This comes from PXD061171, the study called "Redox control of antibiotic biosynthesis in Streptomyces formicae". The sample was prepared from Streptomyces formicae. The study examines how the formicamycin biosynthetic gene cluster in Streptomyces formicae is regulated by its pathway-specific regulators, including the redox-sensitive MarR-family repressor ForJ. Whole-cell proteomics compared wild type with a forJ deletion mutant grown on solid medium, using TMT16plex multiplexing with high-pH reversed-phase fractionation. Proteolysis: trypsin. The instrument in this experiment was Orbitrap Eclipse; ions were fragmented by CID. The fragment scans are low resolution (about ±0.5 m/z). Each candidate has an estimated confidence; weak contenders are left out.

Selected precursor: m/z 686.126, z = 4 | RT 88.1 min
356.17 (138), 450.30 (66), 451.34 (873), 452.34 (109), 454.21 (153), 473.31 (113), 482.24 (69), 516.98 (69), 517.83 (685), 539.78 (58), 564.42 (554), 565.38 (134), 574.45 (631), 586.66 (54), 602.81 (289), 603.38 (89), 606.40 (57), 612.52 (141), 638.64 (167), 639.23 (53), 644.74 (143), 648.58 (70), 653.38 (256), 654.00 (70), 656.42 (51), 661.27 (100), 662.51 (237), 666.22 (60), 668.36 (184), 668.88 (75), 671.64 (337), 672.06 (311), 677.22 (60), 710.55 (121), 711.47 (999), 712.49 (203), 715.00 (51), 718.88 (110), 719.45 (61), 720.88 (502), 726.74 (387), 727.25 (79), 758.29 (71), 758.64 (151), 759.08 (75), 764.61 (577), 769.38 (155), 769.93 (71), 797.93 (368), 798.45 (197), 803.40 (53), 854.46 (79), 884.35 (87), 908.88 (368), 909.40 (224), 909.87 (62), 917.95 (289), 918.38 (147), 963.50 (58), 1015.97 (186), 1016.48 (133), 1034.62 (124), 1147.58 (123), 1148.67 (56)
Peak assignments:
* 356.17 = y3²⁺
* 451.34 = y1
* 452.34 = y1 iso1
* 454.21 = y5²⁺
* 564.42 = y2
* 565.38 = y2 iso1
* 653.38 = b10²⁺
* 711.47 = y3
* 712.49 = y3 iso1
* 718.88 = y10²⁺
* 769.38 = y11²⁺
* 797.93 = y12²⁺
* 854.46 = y13²⁺
* 908.88 = b15-H2O²⁺
* 917.95 = b15²⁺
* 963.50 = b6
* 1015.97 = b17²⁺
* 1034.62 = b7
* 1147.58 = b8
* 1148.67 = b8 iso1
Rank 1: (+304.21)-VDITTEALGTDQDGNPVFLK(+304.21)
P(correct): 99%
Cleavages seen: 9 of 19
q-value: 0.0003
Precursor neutral mass: 2740.475 Da
Stretches of unproven order: V1-E6, D11-N15, P16-V17